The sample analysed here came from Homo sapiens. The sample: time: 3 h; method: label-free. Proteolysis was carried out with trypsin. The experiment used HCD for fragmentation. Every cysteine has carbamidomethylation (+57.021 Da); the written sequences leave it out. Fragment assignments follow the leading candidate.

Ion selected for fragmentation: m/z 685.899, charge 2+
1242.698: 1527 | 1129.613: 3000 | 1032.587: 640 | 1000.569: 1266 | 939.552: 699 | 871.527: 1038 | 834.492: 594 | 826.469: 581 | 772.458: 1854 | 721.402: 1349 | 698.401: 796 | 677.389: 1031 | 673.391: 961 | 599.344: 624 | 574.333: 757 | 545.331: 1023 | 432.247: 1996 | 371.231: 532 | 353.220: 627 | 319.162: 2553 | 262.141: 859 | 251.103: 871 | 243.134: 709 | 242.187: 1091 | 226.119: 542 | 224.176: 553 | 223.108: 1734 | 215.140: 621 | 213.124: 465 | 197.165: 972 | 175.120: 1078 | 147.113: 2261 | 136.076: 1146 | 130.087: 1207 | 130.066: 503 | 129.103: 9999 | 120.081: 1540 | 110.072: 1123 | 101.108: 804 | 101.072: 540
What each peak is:
imm. Q 101.07
a1 101.11
y1-H2O 129.10
y1-NH3 130.09
y1 147.11
internal LE-CO 215.14
b2-H2O 224.18
b2 242.19
internal LE 243.13
y2 262.14
y3 319.16
b3-H2O 353.22
b3 371.23
y4 432.25
y5 545.33
b5 599.34
y6 673.39
prec-NH3²⁺ 677.39
y7 772.46
b7 826.47
y8 871.53
b8 939.55
y9 1000.57
y10 1129.61
y11 1242.70
Assignment: KLEEVVQILGDK
Estimated confidence: firm
Other possibilities: none in contention
Modified residues: none; Formula: C61H107N15O20; Calculated monoisotopic mass: 1369.7817 Da; Explained intensity: 73%; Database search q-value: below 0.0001; Species: Homo sapiens; Order not fixed by the main ion series: none